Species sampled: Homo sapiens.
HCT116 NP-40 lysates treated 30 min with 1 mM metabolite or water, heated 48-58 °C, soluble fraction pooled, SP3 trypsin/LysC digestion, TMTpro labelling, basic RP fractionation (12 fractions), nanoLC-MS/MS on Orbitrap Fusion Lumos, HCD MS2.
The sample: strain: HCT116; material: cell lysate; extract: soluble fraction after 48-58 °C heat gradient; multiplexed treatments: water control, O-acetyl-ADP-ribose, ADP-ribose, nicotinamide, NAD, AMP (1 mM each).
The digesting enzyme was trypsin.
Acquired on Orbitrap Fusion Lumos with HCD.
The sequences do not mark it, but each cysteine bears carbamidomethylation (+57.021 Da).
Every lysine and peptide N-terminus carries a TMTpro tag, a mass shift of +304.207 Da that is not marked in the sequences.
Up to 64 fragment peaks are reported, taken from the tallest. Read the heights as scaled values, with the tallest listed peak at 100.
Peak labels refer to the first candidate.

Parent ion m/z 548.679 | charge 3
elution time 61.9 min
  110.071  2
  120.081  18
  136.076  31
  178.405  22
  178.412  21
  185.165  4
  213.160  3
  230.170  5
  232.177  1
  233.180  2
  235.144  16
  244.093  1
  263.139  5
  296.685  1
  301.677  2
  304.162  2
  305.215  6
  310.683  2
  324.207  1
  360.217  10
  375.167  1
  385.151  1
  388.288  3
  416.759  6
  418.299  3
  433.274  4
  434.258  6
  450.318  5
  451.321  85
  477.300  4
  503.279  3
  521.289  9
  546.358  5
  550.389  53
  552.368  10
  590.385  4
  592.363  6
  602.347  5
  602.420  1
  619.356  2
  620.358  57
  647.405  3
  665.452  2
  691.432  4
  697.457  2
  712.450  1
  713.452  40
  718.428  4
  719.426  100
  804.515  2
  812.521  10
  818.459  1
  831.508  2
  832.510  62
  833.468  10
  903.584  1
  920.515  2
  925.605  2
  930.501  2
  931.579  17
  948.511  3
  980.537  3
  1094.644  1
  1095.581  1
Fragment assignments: y1 at 451.32, y2 at 550.39, y3 at 713.45, y4 at 812.52, y5 at 925.61, b1 at 434.26, b2 at 521.29, b3 at 620.36, b4 at 719.43, b5 at 832.51, b6 at 931.58, b7 at 1094.64, b2-H2O at 503.28, b3-H2O at 602.35, a3 at 592.36, a4 at 691.43, a5 at 804.52, a6 at 903.58, int VL-CO at 185.17, int VL at 213.16, int VY-CO at 235.14, int VY at 263.14, Imm-Y at 136.08, intact tag at 305.22
Call: ESVVLVYVK, 0.99
Modifications: only the fixed ones; Formula: C65[13C]14H132N12[15N]4O20; Monoisotopic mass: 1643.0155 Da; Explained intensity: 75%; Neutral mass: 1643.015 Da; Residues whose order the peaks leave open: none